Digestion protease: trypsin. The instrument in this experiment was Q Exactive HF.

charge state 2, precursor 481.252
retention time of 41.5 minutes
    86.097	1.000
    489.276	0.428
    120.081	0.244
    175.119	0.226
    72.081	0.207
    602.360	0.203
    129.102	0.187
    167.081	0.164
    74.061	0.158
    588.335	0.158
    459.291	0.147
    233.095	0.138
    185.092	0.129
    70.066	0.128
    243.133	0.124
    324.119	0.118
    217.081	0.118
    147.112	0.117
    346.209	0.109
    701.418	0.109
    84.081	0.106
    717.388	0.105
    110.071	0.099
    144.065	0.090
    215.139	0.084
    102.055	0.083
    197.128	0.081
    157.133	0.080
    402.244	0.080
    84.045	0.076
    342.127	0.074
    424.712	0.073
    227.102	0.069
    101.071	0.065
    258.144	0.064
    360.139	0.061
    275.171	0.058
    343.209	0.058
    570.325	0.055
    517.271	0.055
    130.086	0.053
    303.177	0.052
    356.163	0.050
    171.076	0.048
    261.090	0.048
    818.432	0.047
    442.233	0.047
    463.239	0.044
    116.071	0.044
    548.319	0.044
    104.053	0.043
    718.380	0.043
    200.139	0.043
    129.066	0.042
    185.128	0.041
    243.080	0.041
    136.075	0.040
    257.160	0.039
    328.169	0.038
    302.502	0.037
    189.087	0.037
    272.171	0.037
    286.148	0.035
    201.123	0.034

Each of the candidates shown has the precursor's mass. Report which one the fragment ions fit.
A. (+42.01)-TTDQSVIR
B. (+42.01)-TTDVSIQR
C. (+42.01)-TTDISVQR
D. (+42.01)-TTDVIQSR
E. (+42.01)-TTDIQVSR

C = (+42.01)-TTDISVQR. Matched b and y ions by option: 6 for A, 7 for B, 9 for C, 6 for D and 7 for E.

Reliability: 99%
Peaks accounted for:
72.081	Imm-V
74.061	Imm-T
84.045	Imm-Q-NH3
86.097	Imm-L/I
101.071	Imm-Q
116.071	a_1
144.065	b_1
175.119	y_1
189.087	int(TD-CO)
201.123	int(IS)
217.081	int(TD)
227.102	b_2-H2O
286.148	y_2-NH3
303.177	y_2
342.127	b_3-H2O
360.139	b_3
402.244	y_3
489.276	y_4
602.360	y_5
717.388	y_6
818.432	y_7
Probable second peptide in the scan: EMLELAQK [z=2] - y_1 147.112, b_2 261.090, y_2 275.171, y_3 346.209, y_4 459.291, y_5 588.335, y_6 701.418